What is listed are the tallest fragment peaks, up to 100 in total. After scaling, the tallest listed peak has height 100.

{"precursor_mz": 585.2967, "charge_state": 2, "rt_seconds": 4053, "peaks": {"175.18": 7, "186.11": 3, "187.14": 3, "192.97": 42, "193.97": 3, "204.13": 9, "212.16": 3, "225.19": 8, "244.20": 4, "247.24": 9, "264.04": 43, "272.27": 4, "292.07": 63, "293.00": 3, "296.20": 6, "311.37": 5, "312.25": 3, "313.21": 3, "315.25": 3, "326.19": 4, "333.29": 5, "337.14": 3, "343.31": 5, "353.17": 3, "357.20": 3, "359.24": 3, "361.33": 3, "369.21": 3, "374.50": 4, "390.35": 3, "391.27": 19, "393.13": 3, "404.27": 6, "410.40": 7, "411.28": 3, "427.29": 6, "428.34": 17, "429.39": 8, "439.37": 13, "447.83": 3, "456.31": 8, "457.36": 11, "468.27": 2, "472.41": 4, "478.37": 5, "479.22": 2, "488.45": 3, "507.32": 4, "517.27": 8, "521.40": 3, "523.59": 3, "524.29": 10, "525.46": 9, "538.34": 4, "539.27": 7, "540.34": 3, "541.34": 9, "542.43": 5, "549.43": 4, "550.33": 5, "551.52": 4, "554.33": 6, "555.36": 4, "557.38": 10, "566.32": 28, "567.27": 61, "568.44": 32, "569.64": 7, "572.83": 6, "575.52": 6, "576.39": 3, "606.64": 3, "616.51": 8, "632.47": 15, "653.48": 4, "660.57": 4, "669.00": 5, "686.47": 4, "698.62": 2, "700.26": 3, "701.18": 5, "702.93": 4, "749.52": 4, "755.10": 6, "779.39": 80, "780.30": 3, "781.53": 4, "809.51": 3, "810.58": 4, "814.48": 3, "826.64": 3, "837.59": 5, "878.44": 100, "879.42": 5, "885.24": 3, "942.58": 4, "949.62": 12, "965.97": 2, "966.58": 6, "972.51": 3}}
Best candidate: (cam)-YAVFDLAEGK
Conf.: 65%
Precursor neutral mass: 1168.579 Da
Fragment ions:
186.11: y(2)-H2O+
187.14: y(2)-NH3+
192.97: a(1)+
204.13: y(2)+
264.04: a(2)+
292.07: b(2)+
391.27: b(3)+
404.27: y(4)+
517.27: y(5)+
538.34: b(4)+
632.47: y(6)+
779.39: y(7)+
780.30: y(7)+ isotope
878.44: y(8)+
879.42: y(8)+ isotope
949.62: y(9)+

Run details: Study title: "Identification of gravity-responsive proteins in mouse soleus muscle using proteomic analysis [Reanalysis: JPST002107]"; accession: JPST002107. Source species: Mus musculus. The proteins underwent trypsin digestion. Instrument = LTQ Orbitrap Elite; fragmentation = CID. Fragment tolerance: 0.5 m/z.